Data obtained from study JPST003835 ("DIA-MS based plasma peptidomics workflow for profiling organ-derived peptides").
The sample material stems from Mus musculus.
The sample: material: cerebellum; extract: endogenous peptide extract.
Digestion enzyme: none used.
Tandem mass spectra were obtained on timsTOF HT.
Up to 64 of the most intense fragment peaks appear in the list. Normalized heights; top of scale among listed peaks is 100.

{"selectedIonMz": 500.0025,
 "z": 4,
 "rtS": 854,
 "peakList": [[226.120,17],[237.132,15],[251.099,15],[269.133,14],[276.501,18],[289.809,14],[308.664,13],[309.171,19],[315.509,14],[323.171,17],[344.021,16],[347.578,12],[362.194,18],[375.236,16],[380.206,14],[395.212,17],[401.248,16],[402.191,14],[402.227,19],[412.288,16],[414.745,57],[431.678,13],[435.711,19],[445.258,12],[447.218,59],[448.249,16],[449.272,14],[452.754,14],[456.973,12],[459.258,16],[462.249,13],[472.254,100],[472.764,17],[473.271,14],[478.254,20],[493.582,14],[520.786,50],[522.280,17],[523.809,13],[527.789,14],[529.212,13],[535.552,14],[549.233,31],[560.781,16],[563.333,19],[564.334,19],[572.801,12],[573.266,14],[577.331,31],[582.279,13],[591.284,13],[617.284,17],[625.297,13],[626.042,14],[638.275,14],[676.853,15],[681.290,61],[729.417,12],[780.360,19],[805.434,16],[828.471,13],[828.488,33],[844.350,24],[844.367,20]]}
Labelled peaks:
mz,ion
237.132,b2
308.664,b5²⁺
380.206,int HNK
414.745,b7²⁺
447.218,y4
472.254,b8²⁺
520.786,b9²⁺
577.331,b10²⁺
617.284,y6-CH4SO
681.290,y6
729.417,b6
828.488,b7
844.350,y7
Proposed peptide: HVHNKLVDPLYSM(ox)KEGN
Chance of being right: 99%
Mods: oxidation on M13; Theoretical neutral mass: 1995.9836 Da; Mass error: -1.4 ppm; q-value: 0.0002; Source protein: Glucosamine-6-phosphate deaminase 2 (Gnpda2, Q9CRC9); Location: 260-276; Observed mass: 1995.981 Da; Order taken from the database: H1-V2, H3-K5, S12-M13, K14-N17